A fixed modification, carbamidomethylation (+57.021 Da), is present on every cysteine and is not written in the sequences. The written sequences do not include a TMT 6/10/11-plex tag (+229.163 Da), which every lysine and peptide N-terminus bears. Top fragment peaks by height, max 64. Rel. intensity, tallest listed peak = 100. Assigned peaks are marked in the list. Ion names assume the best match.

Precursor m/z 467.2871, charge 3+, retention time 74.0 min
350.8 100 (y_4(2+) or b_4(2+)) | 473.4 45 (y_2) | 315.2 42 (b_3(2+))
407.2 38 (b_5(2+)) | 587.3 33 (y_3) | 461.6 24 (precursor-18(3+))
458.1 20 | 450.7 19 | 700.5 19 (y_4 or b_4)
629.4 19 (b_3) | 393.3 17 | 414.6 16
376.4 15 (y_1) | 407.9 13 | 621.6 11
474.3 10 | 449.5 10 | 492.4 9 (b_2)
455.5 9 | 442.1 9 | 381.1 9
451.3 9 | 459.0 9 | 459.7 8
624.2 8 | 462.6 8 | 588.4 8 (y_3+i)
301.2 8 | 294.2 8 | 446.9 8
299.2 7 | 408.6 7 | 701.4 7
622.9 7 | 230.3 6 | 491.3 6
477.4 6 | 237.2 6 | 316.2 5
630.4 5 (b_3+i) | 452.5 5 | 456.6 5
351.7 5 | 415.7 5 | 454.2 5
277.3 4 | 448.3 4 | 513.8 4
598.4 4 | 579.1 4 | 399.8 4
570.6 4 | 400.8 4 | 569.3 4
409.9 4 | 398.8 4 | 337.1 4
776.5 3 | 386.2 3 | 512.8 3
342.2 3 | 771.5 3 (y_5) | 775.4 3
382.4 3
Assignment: VYHALNPK, 0.99
Mods: only the fixed ones
Molecular formula: C60[13C]8H108N14[15N]2O15
Monoisotopic mass: 1398.8389 Da
Precursor error: +0.4 ppm
Bond coverage: 5 of 7
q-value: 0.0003
Protein: Transmembrane protein 248 (TMEM248, Q9NWD8)
Position in protein: 246-253
Protein's organism: Homo sapiens
Order taken from the database: V1-Y2, A4-L5

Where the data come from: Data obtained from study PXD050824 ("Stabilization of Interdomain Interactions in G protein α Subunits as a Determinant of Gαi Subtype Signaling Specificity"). In terms of species, the sample is from Homo sapiens. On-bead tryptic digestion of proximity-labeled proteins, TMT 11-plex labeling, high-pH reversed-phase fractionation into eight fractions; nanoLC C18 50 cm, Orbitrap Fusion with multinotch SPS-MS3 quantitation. Proteolytic enzyme: trypsin. Measured on Orbitrap Fusion (CID). The fragment scans are low resolution (about ±0.5 m/z).